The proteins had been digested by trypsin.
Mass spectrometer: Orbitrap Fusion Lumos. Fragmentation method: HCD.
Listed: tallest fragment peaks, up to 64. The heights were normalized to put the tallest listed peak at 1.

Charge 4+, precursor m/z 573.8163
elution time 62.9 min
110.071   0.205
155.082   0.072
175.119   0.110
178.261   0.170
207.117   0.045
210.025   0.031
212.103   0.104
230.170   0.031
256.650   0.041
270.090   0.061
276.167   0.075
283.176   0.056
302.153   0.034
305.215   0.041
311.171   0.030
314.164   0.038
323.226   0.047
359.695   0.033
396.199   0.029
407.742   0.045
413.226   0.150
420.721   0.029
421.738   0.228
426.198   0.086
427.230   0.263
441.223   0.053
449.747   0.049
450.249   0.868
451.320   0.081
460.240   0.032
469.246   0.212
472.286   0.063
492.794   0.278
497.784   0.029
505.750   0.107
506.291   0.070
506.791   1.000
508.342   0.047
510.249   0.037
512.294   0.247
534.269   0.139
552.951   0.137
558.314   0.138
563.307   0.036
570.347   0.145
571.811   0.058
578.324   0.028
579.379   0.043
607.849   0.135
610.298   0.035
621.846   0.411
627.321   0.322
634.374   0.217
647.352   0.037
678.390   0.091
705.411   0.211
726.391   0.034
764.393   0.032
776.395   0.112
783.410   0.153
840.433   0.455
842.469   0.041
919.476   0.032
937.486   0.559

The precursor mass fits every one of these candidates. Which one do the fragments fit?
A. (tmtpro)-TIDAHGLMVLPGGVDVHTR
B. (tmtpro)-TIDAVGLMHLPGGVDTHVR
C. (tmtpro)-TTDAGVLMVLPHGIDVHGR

(tmtpro)-TIDAHGLMVLPGGVDVHTR, choice A. b and y ions matched in the spectrum: 22 for A, 15 for B and 1 for C.

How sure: near certain
Fragment matches: 110.071 [immonium H], 155.082 [int. PG], 175.119 [y(1)], 207.117 [y(3)++], 212.103 [int. PGG], 256.650 [y(4)++], 276.167 [y(2)], 302.153 [int. GLM], 305.215 [whole tag], 311.171 [int. PGGV], 314.164 [y(5)++], 396.199 [y(3)-NH3], 413.226 [y(3)], 420.721 [y(8)++], 421.738 [b(5)++], 426.198 [int. PGGVD], 450.249 [b(6)++], 460.240 [y(9)-H2O++], 469.246 [y(9)++], 497.784 [b(7)-H2O++], 506.791 [b(7)++], 512.294 [y(4)], 563.307 [b(8)-H2O++], 610.298 [y(5)-NH3], 621.846 [b(9)++], 627.321 [y(5)], 634.374 [b(3)], 678.390 [b(10)++], 705.411 [b(4)], 726.391 [y(6)], 783.410 [y(7)], 840.433 [y(8)], 842.469 [b(5)], 919.476 [y(9)-H2O], 937.486 [y(9)]